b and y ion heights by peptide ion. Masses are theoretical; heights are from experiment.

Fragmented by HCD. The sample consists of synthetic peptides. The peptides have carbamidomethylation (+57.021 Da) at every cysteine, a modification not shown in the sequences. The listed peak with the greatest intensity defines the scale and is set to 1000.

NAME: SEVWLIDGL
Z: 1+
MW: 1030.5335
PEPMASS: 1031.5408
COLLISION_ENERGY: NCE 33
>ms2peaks
217.082/573 b2
316.150/1000 b3
502.230/833 b4
615.314/460 b5

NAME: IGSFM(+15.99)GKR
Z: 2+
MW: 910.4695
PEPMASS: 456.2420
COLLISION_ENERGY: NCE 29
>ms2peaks
171.113/384 b2
175.119/620 y1
258.145/102 b3
327.673/257 y5^2
360.235/283 y3
371.189/431 y6^2
399.700/1000 y7^2
507.271/242 y4
654.339/235 y5
741.371/404 y6
798.393/934 y7

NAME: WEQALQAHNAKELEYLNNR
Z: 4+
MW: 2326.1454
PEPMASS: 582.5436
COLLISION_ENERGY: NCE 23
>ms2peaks
175.119/15 y1
316.129/326 b2
340.180/32 y5^2
403.205/94 y3
444.188/48 b3
500.923/23 y12^3
507.260/19 b13^3
515.225/20 b4
516.289/99 y4
524.602/22 y13^3
550.274/40 b14^3
567.289/78 y14^3
575.275/27 b10^2
604.629/13 b15^3
604.983/140 y15^3
625.330/15 y10^2
628.662/333 y16^3
639.323/29 b11^2
642.323/22 b16^3
671.348/1000 y17^3
679.352/156 y5
682.352/45 y11^2
703.844/20 b12^2
714.363/429 y18^3
750.881/74 y12^2
756.367/20 b6
786.400/65 y13^2
808.395/87 y6
824.908/23 b14^2
850.429/41 y14^2
906.971/26 y15^2
921.479/17 y7
942.490/25 y16^2
1050.521/15 y8

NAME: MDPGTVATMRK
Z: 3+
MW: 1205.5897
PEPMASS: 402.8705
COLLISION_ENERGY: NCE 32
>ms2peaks
147.113/316 y1
247.075/340 b2
268.155/40 y4^2
303.214/67 y2
303.673/66 y5^2
353.207/61 y6^2
403.731/54 y7^2
432.242/148 y8^2
434.254/213 y3
480.768/440 y9^2
502.197/41 b5
535.302/553 y4
538.282/27 y10^2
601.265/15 b6
606.339/1000 y5
705.408/376 y6
806.455/245 y7
863.477/458 y8

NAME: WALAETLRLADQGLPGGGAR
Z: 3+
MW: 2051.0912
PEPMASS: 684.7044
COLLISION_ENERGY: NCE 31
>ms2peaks
175.119/98 y1
257.640/263 y6^2
258.124/600 b2
371.208/157 b3
417.220/77 y5
442.245/32 b4
514.273/808 y6
571.287/43 b5
634.347/98 y13^2
684.379/231 y8
684.867/220 b12^2
690.889/63 y14^2
713.378/91 b13^2
741.413/272 y15^2
805.934/375 y16^2
812.437/177 y9
841.453/805 y17^2
897.995/1000 y18^2
927.464/54 y10
933.513/434 y19^2
998.501/52 y11
1425.749/36 b13

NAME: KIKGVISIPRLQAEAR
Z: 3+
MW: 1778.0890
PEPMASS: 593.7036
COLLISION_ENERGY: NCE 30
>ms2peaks
175.119/124 y1
242.186/112 b2
246.156/220 y2
370.281/54 b3
427.303/10 b4
470.770/27 y8^2
526.371/36 b5
527.312/23 y9^2
570.828/139 y10^2
574.294/11 y5
627.370/230 y11^2
639.455/17 b6
676.904/104 y12^2
687.378/11 y6
705.415/956 y13^2
767.477/117 b14^2
769.462/1000 y14^2
802.996/13 b15^2
826.004/369 y15^2

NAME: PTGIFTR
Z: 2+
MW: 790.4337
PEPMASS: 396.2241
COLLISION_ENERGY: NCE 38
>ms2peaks
175.119/787 y1
199.108/94 b2
276.167/138 y2
423.235/152 y3
593.341/588 y5
694.388/1000 y6